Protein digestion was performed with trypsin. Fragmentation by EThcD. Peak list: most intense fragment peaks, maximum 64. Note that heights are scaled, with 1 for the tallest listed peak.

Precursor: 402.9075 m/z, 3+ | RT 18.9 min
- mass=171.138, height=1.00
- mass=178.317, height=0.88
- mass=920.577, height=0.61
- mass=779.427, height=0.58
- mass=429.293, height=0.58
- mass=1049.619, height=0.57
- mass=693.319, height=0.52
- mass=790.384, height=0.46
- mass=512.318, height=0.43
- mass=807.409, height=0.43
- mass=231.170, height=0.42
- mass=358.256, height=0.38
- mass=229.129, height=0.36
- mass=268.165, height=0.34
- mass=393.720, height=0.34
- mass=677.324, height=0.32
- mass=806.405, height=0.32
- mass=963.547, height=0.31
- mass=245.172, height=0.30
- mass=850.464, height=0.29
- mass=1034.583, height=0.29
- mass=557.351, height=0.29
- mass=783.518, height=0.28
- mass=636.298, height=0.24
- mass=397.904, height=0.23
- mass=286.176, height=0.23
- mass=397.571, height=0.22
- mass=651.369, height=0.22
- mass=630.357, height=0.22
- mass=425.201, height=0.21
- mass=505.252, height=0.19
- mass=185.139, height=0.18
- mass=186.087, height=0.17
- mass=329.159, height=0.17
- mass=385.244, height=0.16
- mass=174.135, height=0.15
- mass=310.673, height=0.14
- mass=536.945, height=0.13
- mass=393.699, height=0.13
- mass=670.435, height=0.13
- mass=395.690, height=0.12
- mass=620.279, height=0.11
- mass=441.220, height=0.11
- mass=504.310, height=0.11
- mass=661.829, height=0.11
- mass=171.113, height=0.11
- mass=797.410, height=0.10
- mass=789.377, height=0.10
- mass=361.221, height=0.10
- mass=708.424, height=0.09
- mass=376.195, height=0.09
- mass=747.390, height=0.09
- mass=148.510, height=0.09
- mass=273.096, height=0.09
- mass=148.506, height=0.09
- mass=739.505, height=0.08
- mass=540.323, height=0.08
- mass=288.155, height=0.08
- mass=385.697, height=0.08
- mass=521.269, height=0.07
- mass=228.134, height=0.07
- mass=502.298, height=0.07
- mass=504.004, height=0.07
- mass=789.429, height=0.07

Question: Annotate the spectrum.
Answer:
c8: 920.577
z6: 779.427
c4: 429.293
c9: 1049.619
c3: 358.256
z8: 963.547
c2: 245.172
z7: 850.464
z9: 1034.583
c5: 557.351
c7: 783.518
z5: 651.369
z3: 425.201
c1: 174.135
c6: 670.435
y3: 441.220
b5: 540.323

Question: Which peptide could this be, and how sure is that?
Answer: RALAQIIHER (prob. 99%)

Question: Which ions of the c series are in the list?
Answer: c1, c2, c3, c4, c5, c6, c7, c8 and c9.